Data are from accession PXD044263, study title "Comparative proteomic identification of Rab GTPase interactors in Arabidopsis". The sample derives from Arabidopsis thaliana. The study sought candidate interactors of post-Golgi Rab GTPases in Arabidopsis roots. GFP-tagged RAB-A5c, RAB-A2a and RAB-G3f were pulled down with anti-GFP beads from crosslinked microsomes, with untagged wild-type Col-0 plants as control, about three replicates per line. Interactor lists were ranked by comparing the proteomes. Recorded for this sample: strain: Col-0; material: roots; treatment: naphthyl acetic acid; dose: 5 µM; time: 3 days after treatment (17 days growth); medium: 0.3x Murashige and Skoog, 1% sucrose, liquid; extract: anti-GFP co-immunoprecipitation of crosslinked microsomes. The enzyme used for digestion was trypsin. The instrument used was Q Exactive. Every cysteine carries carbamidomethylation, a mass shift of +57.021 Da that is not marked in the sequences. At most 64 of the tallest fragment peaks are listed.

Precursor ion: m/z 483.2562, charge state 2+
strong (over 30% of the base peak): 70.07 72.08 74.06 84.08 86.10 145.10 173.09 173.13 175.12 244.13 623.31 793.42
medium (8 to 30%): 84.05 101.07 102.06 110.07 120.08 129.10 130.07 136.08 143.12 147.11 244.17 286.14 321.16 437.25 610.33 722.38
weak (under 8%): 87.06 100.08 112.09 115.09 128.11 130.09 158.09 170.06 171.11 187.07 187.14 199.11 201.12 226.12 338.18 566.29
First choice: TAAVGEVYR
Estimated confidence: firm
Modifications: none | Chemical formula: C42H68N12O14 | Matched intensity: 64% | Bonds covered: 7 of 8 | Precursor neutral mass: 964.498 Da | Residues the ladder does not order: T1-A2
Annotated peaks: 72.08 (immonium V), 74.06 (a1), 84.05 (immonium E-H2O), 102.06 (immonium E), 112.09 (immonium R-NH3), 136.08 (immonium Y), 143.12 (AV-CO internal), 145.10 (a2), 158.09 (y1-NH3), 171.11 (AV internal), 173.09 (b2), 175.12 (y1), 187.07 (GE internal), 226.12 (b3-H2O), 244.13 (b3), 321.16 (y2-NH3), 338.18 (y2), 437.25 (y3), 566.29 (y4), 623.31 (y5), 722.38 (y6), 793.42 (y7)